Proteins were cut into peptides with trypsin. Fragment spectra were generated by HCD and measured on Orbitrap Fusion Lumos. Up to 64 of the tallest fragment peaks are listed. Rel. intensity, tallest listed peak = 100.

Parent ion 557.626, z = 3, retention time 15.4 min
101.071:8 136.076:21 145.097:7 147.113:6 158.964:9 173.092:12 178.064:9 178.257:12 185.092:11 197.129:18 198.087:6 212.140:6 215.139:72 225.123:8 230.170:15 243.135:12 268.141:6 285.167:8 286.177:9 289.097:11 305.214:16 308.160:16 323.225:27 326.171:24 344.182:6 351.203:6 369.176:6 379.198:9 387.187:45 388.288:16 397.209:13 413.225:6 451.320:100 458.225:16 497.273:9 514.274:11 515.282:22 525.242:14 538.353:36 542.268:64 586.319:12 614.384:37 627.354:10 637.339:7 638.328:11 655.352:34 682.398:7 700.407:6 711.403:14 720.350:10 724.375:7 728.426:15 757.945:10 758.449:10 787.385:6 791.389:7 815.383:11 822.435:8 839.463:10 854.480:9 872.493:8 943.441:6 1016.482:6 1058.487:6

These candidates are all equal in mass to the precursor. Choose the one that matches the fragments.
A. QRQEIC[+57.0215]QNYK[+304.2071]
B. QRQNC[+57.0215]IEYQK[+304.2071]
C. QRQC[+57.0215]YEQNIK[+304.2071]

QRQEIC[+57.0215]QNYK[+304.2071] (A). Matched b and y ions by option: 9 for A, 3 for B and 3 for C.

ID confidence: very strong
Peaks accounted for: 451.320 = y1, 614.384 = y2, 728.426 = y3, 285.167 = b2, 413.225 = b3, 542.268 = b4, 655.352 = b5, 815.383 = b6, 943.441 = b7, 711.403 = y3-NH3, 839.463 = y4-NH3, 268.141 = b2-NH3, 525.242 = b4-NH3, 637.339 = b5-H2O, 638.328 = b5-NH3, 101.071 = a1, 514.274 = a4, 627.354 = a5, 787.385 = a6, 136.076 = Y immonium, 305.214 = tag ion